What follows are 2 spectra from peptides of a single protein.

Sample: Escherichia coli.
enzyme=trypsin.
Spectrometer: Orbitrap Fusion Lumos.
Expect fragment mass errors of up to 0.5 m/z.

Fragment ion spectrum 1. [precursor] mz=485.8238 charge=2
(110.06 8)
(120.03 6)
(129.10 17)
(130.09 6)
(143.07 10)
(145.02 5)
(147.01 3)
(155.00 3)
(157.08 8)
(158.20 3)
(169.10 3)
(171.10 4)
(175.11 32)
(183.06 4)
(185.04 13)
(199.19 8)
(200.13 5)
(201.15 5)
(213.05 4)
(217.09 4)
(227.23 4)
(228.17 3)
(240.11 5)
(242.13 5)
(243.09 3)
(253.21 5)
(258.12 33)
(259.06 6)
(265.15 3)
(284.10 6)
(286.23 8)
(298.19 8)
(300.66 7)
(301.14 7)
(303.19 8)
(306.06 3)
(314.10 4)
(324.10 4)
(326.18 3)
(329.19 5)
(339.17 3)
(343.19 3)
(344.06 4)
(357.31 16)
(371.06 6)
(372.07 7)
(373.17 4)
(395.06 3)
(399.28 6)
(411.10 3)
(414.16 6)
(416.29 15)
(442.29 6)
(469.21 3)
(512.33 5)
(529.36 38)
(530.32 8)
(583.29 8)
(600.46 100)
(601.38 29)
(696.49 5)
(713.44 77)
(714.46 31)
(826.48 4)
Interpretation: SGILALLKR (near certain, 99%)
Fragment assignments: 175.11 is y1+ +R, 303.19 is y2+ +K, 416.29 is y3+ +L, 529.36 is y4+ +L, 600.46 is y5+ +A, 713.44 is y6+ +L, 357.31 is y6++, 826.48 is y7+ +I, 145.02 is b2+ +SG, 258.12 is b3+ +I, 442.29 is b5+ +LA, 157.08 is y1-H2O+, 286.23 is y2-NH3+, 399.28 is y3-NH3+, 512.33 is y4-NH3+, 696.49 is y6-NH3+, 240.11 is b3-H2O+, 343.19 is a4+, 530.32 is y4+ isotope, 601.38 is y5+ isotope, 714.46 is y6+ isotope

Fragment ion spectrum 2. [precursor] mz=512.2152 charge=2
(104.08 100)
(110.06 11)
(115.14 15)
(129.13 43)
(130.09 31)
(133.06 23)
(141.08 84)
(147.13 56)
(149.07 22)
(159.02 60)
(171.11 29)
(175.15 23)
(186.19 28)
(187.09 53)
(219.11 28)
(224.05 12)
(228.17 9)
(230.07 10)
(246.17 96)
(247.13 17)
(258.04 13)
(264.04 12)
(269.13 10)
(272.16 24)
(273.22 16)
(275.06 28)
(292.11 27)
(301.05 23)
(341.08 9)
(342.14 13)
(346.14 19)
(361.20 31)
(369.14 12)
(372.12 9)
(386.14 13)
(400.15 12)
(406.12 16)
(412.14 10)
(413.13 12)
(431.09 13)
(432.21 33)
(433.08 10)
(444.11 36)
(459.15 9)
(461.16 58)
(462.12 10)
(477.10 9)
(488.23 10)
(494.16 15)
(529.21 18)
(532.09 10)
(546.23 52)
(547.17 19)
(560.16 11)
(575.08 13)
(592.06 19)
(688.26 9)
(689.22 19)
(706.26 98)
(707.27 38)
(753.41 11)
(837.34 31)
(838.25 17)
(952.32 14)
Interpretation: ADMC[+57.0215]NADVK (near certain, 99%)
Fragment assignments: 147.13 is y1+ +K, 246.17 is y2+ +V, 361.20 is y3+ +D, 432.21 is y4+ +A, 546.23 is y5+ +N, 706.26 is y6+ +C[+57.0215], 837.34 is y7+ +M, 952.32 is y8+ +D, 187.09 is b2+ +AD, 592.06 is b5+ +MC[+57.0215]N, 129.13 is y1-H2O+, 228.17 is y2-H2O+, 529.21 is y5-NH3+, 688.26 is y6-H2O+, 575.08 is b5-NH3+, 159.02 is a2+, 104.08 is imm(M), 433.08 is y4+ isotope, 547.17 is y5+ isotope, 707.27 is y6+ isotope, 838.25 is y7+ isotope

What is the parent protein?
Constitutive ornithine decarboxylase (speC, P21169).

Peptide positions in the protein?
SGILALLKR (45-53), ADMCNADVK (149-157).

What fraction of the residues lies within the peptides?
Out of 711 residues, 18; that is 3%.